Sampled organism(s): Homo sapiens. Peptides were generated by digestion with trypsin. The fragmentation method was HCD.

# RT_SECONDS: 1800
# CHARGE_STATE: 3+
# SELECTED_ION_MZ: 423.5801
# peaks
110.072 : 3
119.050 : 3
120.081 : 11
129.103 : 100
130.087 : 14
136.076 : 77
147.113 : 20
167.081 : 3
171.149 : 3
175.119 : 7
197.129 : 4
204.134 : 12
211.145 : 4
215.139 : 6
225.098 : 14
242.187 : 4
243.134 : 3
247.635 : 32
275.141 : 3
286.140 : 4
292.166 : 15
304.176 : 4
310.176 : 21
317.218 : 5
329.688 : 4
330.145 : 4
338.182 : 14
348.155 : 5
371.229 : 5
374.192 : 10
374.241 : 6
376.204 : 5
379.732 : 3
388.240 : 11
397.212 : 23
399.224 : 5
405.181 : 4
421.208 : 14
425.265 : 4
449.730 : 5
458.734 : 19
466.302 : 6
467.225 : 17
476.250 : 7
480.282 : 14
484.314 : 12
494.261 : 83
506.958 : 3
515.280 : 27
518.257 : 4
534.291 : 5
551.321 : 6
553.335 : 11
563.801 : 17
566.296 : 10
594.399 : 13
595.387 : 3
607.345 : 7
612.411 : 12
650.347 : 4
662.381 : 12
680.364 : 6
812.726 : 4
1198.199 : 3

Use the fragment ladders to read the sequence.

The neutral mass is 1267.718 Da for the 3+ precursor at m/z 423.5801.

Start at 19.018 (water plus a proton) and follow the y series from the C-terminus:
y1 147.113: +128.095 = K
y2 310.176: +163.063 = Y
y3 397.212: +87.036 = S
y4 494.261: +97.049 = P
y5 607.345: +113.084 = L/I
Last y ion to whole peptide (MH+): 661.38 = an unread stretch

b series, N-terminal residue first, counted from a proton (1.007):
b2 292.166: +291.159 = a gap that fits K + Y (order open)
b3 421.208: +129.042 = E
b4 534.291: +113.083 = L/I
b5 662.381: +128.090 = K

So far the sequence reads {291.159}ELKLPSYK, with masses in place of the unread parts. Each L may be isoleucine.

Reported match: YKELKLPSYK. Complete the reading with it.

291.159 Da is YK, whose residues add up to 291.158.
Total: 1267.718 Da calculated, 1267.718 Da from the precursor.

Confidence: near certain
Peak annotations:
- 129.10: y1-H2O+
- 130.09: y1-NH3+
- 136.08: Imm-Y
- 147.11: y1+
- 211.15: internal LP
- 215.14: internal EL-CO
- 242.19: internal LK
- 243.13: internal EL
- 247.64: y4++
- 275.14: b2-NH3+
- 292.17: b2+
- 304.18: y5++
- 310.18: y2+
- 330.15: internal PSY-H2O
- 348.16: internal PSY
- 371.23: internal KEL
- 388.24: b6++
- 397.21: y3+
- 421.21: b3+
- 476.25: y4-H2O+
- 480.28: b8++
- 484.31: internal ELKL
- 494.26: y4+
- 534.29: b4+
- 553.34: y9++
- 607.35: y5+
- 662.38: b5+